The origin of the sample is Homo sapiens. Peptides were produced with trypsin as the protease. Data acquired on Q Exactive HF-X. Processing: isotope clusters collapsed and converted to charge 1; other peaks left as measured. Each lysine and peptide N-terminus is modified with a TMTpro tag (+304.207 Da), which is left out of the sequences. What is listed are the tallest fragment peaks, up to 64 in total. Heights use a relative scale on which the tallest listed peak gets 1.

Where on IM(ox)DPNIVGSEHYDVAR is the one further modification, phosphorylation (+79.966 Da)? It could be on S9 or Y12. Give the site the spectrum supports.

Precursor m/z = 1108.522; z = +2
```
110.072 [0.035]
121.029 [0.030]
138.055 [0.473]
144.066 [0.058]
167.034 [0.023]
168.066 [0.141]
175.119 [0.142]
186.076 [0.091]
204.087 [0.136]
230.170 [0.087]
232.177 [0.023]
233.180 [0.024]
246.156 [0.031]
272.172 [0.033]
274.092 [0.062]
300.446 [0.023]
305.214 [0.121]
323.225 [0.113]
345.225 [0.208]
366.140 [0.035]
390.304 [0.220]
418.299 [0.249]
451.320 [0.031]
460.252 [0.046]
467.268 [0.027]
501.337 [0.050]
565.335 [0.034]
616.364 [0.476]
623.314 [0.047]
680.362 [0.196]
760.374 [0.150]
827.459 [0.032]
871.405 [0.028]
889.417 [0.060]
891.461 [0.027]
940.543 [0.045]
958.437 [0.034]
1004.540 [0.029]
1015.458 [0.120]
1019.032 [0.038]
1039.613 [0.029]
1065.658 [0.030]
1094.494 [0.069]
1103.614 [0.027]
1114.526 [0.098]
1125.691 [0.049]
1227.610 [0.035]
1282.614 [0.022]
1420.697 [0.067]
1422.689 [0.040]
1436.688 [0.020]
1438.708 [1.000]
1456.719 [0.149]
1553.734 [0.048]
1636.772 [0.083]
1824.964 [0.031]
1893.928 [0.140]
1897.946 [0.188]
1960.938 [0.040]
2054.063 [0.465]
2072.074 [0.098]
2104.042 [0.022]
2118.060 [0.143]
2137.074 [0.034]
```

Modified at S9: IM(ox)DPNIVGS(ph)EHYDVAR. Compatible with y5 at 623.314, y6 at 760.374 and y7 at 889.417: S9. Not compatible: Y12.

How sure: 99%
Peak identities: 110.07 Imm-H; 175.12 y1; 246.16 y2; 305.21 cleaved tag; 345.23 y3; 390.30 a1; 418.30 b1; 460.25 y4; 501.34 b2-CH4SO; 565.34 b2; 616.36 b3-CH4SO; 623.31 y5; 680.36 b3; 760.37 y6; 827.46 b5-CH4SO; 871.41 y7-H2O; 889.42 y7; 891.46 b5; 940.54 b6-CH4SO; 958.44 y8-H3PO4; 1004.54 b6; 1015.46 y9-H3PO4; 1039.61 b7-CH4SO; 1103.61 b7; 1114.53 y10-H3PO4; 1227.61 y11-H3PO4; 1438.71 y13-H3PO4; 1553.73 y14-H3PO4